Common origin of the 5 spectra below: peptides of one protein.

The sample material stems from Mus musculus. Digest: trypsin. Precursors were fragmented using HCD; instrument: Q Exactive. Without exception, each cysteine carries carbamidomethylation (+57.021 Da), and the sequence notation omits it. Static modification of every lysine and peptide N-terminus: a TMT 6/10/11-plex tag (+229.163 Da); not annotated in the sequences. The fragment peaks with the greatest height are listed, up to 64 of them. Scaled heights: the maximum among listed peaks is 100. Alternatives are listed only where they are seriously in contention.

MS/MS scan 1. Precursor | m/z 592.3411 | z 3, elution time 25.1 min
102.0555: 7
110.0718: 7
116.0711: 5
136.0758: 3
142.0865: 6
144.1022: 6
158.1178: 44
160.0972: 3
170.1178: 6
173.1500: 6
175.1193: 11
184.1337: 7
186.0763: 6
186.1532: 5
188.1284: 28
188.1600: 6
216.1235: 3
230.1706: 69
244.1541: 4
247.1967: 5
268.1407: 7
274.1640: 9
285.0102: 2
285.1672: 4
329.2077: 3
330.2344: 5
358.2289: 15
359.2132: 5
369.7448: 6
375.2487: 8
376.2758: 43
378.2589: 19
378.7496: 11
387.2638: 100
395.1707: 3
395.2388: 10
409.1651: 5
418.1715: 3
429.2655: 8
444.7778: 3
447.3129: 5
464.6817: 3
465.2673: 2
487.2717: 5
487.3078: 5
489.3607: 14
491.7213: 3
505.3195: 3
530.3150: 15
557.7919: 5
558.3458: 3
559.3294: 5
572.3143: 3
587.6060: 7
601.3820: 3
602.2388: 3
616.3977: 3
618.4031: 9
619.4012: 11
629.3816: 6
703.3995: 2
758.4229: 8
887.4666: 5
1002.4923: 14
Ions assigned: 376.28 y1 +K; 489.36 y2 +I; 387.26 y4(2+) +QR; 444.78 y5(2+) +D; 358.23 b1 +Q; 429.27 b2 +A; 530.32 b3 +T; 629.38 b4 +V; 758.42 b5 +E; 887.47 b6 +E; 1002.49 b7 +D; 378.75 y4-NH3(2+); 330.23 a1; 102.06 immonium E; 230.17 whole tag
Proposed peptide: QATVEEDQRIK
Confidence: 99%

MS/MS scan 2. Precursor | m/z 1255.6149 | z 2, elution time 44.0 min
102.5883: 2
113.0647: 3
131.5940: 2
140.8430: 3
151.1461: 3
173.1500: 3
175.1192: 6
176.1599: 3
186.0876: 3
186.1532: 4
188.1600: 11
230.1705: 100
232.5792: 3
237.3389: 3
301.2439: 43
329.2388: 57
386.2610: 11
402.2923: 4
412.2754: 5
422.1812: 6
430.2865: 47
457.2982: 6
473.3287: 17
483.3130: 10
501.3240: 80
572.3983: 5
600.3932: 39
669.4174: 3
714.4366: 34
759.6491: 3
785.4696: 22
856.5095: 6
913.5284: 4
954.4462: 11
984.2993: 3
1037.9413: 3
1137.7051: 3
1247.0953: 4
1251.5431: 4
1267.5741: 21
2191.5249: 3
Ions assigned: 175.12 y1 +R; 422.18 y3 +SC; 954.45 y8; 1267.57 y11 +PSE; 329.24 b1 +V; 430.29 b2 +T; 501.32 b3 +A; 600.39 b4 +V; 714.44 b5 +N; 785.47 b6 +A; 856.51 b7 +A; 913.53 b8 +G; 412.28 b2-H2O; 483.31 b3-H2O; 301.24 a1; 402.29 a2; 473.33 a3; 572.40 a4; 1247.10 precursor-NH3(2+); 186.09 int NA; 230.17 whole tag
Proposed peptide: VTAVNAAGNSEPSEASNFISCR
Confidence: 99%

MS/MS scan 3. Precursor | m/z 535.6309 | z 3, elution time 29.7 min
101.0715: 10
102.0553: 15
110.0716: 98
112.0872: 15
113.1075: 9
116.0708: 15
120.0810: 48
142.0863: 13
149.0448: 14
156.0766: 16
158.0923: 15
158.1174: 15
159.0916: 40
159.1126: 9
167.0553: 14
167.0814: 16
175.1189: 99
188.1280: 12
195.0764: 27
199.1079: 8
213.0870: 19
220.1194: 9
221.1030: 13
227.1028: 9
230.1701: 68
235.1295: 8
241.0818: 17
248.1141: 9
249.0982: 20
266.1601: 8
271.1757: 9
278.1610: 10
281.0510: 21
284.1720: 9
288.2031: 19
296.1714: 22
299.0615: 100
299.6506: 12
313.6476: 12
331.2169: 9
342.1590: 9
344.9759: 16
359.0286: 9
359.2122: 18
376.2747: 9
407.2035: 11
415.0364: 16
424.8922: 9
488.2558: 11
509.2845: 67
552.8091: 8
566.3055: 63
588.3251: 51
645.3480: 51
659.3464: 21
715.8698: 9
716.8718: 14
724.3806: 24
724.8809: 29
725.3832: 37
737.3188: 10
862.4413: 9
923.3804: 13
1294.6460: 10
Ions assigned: 175.12 y1 +R; 288.20 y2 +I; 588.33 y4 +NW; 359.21 b1 +E; 488.26 b2 +E; 509.28 b5(2+) +GKD; 566.31 b6(2+) +N; 659.35 b7(2+) +W; 158.09 y1-NH3; 271.18 y2-NH3; 331.22 a1; 102.06 immonium E; 112.09 immonium R-NH3; 159.09 immonium W; 230.17 whole tag
Proposed peptide: EEGKDNWIR
Confidence: 99%

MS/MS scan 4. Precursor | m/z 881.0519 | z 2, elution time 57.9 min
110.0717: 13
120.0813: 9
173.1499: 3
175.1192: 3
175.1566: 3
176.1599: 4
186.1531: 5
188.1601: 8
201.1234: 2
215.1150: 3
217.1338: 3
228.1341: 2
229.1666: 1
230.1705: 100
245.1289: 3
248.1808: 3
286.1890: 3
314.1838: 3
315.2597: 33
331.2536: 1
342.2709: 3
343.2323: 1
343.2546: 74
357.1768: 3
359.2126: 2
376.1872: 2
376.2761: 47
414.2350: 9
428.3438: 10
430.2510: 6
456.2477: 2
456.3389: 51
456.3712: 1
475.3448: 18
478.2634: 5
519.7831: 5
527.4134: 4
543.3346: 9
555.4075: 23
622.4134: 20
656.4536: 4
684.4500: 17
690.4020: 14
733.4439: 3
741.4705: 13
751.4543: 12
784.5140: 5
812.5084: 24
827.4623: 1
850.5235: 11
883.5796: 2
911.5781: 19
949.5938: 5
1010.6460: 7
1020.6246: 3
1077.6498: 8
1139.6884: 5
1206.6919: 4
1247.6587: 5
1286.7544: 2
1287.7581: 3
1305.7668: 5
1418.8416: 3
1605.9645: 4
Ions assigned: 376.28 y1 +K; 475.34 y2 +V; 622.41 y3 +F; 751.45 y4 +E; 850.52 y5 +V; 949.59 y6 +V; 1020.62 y7 +A; 1077.65 y8 +G; 1206.69 y9 +E; 1305.77 y10 +V; 1418.84 y11 +I; 343.25 b1 +L; 456.34 b2 +I; 555.41 b3 +V; 684.45 b4 +E; 741.47 b5 +G; 812.51 b6 +A; 911.58 b7 +V; 1010.65 b8 +V; 1139.69 b9 +E; 1286.75 b10 +F; 733.44 y4-H2O; 1287.76 y10-H2O; 315.26 a1; 428.34 a2; 527.41 a3; 656.45 a4; 784.51 a6; 883.58 a7; 228.13 int GAV; 357.18 int VEGA; 376.19 int VEF; 120.08 immonium F; 230.17 whole tag
Proposed peptide: LIVEGAVVEFVK
Confidence: 99%

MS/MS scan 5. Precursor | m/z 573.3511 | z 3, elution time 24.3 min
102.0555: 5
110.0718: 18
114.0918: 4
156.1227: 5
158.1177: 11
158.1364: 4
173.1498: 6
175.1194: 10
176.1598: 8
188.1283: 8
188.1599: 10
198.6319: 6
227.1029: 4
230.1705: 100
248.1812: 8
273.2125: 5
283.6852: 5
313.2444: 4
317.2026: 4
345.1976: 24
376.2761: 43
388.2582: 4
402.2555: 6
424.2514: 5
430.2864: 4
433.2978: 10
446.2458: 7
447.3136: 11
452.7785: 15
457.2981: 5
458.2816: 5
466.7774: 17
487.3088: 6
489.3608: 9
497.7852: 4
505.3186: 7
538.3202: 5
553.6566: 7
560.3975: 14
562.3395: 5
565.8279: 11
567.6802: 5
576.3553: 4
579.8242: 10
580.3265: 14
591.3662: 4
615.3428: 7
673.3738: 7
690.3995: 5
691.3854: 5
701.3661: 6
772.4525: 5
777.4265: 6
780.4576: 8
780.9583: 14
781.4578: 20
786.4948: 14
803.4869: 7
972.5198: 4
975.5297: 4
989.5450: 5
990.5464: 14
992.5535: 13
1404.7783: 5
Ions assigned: 376.28 y1 +K; 489.36 y2 +I; 560.40 y3 +A; 786.49 y5 +PE; 317.20 b1 +S; 446.25 b2 +E; 402.26 b3(2+) +K; 466.78 b4(2+) +E; 579.82 b6(2+) +PE; 615.34 b7(2+) +A; 102.06 immonium E; 230.17 whole tag; 580.33 b6(2+) M+1
Proposed peptide: SEKEPEAIK
Confidence: 99%

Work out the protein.
Titin (Ttn, A2ASS6).